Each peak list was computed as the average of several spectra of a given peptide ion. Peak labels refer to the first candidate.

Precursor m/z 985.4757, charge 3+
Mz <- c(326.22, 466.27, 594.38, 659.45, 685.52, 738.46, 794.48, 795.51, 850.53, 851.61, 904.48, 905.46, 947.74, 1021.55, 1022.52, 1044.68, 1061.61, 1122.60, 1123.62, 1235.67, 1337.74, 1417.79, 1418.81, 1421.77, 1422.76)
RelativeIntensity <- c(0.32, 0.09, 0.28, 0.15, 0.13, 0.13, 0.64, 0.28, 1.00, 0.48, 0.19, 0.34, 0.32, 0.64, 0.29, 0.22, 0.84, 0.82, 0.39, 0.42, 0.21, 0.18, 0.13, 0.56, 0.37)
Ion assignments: 594.38 is y6; 794.48 is y8 +AE; 1021.55 is y10 +VQ; 1122.60 is y11 +T; 1235.67 is y12 +L; 1421.77 is y14 +GE; 947.74 is y18^2; 850.53 is b8; 1061.61 is b10 +PN; 904.48 is y9-18; 905.46 is y9-17; 1044.68 is b10-17 or y20-17^2; 795.51 is y8 M+1; 851.61 is b8 M+1; 1022.52 is y10 M+1; 1123.62 is y11 M+1; 1422.76 is y14 M+1
Leading candidate: LGVSEHNLPNPNNFGELTVQAEESSGSK
Assignment confidence: 0.90
Close rivals: none found
Modifications: none; Molecular formula: C125H196N36O47; Explained intensity: 86%; Cleavages seen: 8 of 27

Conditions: The sample was prepared from Zea mays. Fragment ions were generated by HCD. Fragments were measured at unit resolution, so match them within 0.5 m/z.